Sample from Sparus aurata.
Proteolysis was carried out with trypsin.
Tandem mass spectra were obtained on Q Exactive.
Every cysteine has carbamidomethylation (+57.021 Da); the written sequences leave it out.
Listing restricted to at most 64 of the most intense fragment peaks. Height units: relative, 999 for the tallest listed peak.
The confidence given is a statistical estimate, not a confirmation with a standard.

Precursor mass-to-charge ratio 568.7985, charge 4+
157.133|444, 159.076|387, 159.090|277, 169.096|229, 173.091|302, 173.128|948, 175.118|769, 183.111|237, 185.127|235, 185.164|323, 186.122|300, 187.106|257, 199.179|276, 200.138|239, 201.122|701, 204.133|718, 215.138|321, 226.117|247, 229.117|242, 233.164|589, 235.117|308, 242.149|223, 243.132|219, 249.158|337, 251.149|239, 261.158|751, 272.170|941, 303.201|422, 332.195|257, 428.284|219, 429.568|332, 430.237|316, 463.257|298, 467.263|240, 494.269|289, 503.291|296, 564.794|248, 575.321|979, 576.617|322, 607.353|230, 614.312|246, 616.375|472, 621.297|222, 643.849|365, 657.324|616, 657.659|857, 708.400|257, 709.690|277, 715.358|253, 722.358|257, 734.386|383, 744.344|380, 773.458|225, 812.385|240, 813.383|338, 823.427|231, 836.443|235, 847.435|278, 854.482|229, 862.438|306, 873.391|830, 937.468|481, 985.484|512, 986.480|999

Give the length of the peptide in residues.
Number of residues: 19.

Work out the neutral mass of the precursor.
Subtract 1.00728 from the m/z and multiply the result by 4: 2271.165 Da.

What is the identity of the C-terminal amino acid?
Lysine, written K.

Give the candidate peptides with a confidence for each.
{"LDRETEELHHDRVPLEVGK": "99%"}

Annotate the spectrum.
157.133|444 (?), 159.076|387 (?), 159.090|277 (?), 169.096|229 (?), 173.091|302 (?), 173.128|948 (?), 175.118|769 (?), 183.111|237 (?), 185.127|235 (?), 185.164|323 (?), 186.122|300 (y_2-H2O+), 187.106|257 (y_2-NH3+), 199.179|276 (?), 200.138|239 (?), 201.122|701 (a_2+), 204.133|718 (y_2+), 215.138|321 (?), 226.117|247 (?), 229.117|242 (b_2+), 233.164|589 (?), 235.117|308 (?), 242.149|223 (?), 243.132|219 (?), 249.158|337 (?), 251.149|239 (?), 261.158|751 (?), 272.170|941 (?), 303.201|422 (y_3+), 332.195|257 (?), 428.284|219 (?), 429.568|332 (y_11+++), 430.237|316 (?), 463.257|298 (?), 467.263|240 (y_12+++), 494.269|289 (?), 503.291|296 (?), 564.794|248 (?), 575.321|979 (y_10++), 576.617|322 (b_14+++), 607.353|230 (?), 614.312|246 (b_15+++), 616.375|472 (?), 621.297|222 (?), 643.849|365 (y_11++), 657.324|616 (b_16+++), 657.659|857 (b_16+++ M+1), 708.400|257 (?), 709.690|277 (?), 715.358|253 (?), 722.358|257 (?), 734.386|383 (?), 744.344|380 (b_6+), 773.458|225 (?), 812.385|240 (?), 813.383|338 (?), 823.427|231 (?), 836.443|235 (?), 847.435|278 (?), 854.482|229 (?), 862.438|306 (?), 873.391|830 (b_7+), 937.468|481 (?), 985.484|512 (b_16++), 986.480|999 (b_8+)

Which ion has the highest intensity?
The peak at m/z 986.480 is the ion b_8+, which here means the first 8 residues (LDRETEEL), charge 1+.